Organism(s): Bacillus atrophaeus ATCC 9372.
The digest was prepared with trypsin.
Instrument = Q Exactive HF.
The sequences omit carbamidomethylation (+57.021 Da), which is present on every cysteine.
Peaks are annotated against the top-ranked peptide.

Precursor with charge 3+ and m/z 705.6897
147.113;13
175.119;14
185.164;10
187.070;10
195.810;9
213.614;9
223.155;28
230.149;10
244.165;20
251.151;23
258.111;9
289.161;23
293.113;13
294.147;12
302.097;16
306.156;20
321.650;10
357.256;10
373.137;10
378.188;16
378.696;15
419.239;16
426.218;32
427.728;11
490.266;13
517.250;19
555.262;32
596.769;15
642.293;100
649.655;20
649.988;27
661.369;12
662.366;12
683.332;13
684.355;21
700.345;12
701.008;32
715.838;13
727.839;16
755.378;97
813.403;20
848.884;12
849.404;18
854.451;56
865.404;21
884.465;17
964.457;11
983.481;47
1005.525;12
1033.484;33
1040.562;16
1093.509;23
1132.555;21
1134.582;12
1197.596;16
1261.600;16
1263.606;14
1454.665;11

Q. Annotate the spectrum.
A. {"175.119": "y1+", "187.070": "GE internal", "213.614": "y4++", "223.155": "HI-CO internal", "251.151": "HI internal", "289.161": "y3+", "302.097": "GED internal", "306.156": "b3+", "321.650": "y6++", "373.137": "AGED internal", "378.188": "y7++", "419.239": "b4+", "426.218": "y4+", "427.728": "y8++", "517.250": "b10++", "555.262": "y5+", "642.293": "y6+", "649.655": "y18+++", "649.988": "y18+++ isotope", "661.369": "b6+", "683.332": "y13-H2O++", "727.839": "y14++", "755.378": "y7+", "854.451": "y8+", "983.481": "y9+", "1033.484": "b10+", "1132.555": "b11+", "1197.596": "y11+", "1261.600": "b12+", "1454.665": "y14+"}

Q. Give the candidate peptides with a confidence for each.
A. APHILEAGEDVEVLSEHGGR (0.99)